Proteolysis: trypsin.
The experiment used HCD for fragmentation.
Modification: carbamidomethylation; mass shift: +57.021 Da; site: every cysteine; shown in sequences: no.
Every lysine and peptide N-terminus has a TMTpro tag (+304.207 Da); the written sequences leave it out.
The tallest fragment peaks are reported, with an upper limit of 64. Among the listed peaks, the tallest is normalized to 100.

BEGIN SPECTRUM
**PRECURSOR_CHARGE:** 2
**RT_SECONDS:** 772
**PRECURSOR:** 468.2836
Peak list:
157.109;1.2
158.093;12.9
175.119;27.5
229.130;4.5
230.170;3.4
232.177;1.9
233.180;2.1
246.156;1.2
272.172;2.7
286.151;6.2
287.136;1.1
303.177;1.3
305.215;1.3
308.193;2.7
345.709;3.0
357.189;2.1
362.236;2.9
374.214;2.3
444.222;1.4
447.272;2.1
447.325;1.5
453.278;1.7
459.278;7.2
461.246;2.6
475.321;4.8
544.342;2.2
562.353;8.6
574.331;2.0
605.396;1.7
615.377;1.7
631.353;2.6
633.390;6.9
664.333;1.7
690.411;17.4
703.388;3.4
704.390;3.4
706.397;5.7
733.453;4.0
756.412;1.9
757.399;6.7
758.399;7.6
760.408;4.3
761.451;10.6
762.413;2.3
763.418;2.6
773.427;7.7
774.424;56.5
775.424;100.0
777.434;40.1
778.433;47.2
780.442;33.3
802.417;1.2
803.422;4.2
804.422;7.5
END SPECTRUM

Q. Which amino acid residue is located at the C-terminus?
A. That is arginine (R).

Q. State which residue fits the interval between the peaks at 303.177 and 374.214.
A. The match is alanine (A): gap 71.037, residue mass 71.037.

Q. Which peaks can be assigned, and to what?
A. 175.119 y1 | 690.411 b5 | 158.093 y1-NH3 | 761.451 b6 | 562.353 b3 | 459.278 parent-H2O^2+ | 633.390 b4 | 286.151 y3-NH3 | 475.321 b2 | 229.130 y2-NH3 | 733.453 a6 | 362.236 b1 | 461.246 y5 | 374.214 y4 | 544.342 b3-H2O | 357.189 y4-NH3 | 574.331 y6 | 605.396 a4 | 615.377 b4-H2O | 447.325 a2 | 444.222 y5-NH3 | 303.177 y3 | 305.215 tag ion | 157.109 y1-H2O | 246.156 y2 | 287.136 SAGA internal

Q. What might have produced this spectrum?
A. GLSAGAR (very strong, 99%)

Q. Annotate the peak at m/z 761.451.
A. It is b6 at m/z 761.451: the first 6 residues (GLSAGA), charge 1+.